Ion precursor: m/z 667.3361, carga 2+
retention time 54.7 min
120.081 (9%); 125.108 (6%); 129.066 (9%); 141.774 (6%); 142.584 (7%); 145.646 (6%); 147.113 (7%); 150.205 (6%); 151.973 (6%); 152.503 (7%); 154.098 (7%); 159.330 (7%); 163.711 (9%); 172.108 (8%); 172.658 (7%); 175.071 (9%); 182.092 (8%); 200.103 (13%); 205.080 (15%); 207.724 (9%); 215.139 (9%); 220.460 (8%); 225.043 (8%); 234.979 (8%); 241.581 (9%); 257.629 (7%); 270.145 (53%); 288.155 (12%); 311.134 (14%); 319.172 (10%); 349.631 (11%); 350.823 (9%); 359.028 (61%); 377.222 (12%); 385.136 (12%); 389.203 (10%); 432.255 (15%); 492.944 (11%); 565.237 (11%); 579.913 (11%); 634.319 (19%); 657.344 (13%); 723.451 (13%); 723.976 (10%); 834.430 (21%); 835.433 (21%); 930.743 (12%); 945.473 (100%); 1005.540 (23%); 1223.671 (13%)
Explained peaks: 147.113 = y1 +K, 377.222 = y3 +VM, 945.473 = y9, 175.071 = b2 +SS, 288.155 = b3 +L, 389.203 = b4 +T, 270.145 = b3-H2O, 385.136 = internal-PDGD
Best candidate: SSLTPDGDALVMK
Assignment confidence: 90%
Next best: none in contention
Monoisotopic mass: 1332.6595 Da
Precursor mass error: -1.4 ppm
Share of listed intensity explained: 30%
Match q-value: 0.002
Protein match: Acetyltransferase component of pyruvate dehydrogenase complex (THSYN_01160, A0A2K8U3T0)

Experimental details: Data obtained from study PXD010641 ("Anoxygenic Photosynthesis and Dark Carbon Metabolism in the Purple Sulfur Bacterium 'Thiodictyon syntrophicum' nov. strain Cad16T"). The sample is from Candidatus Thiodictyon syntrophicum str. Cad16. Cleaved with trypsin. Instrument = Q Exactive; fragmentation = HCD.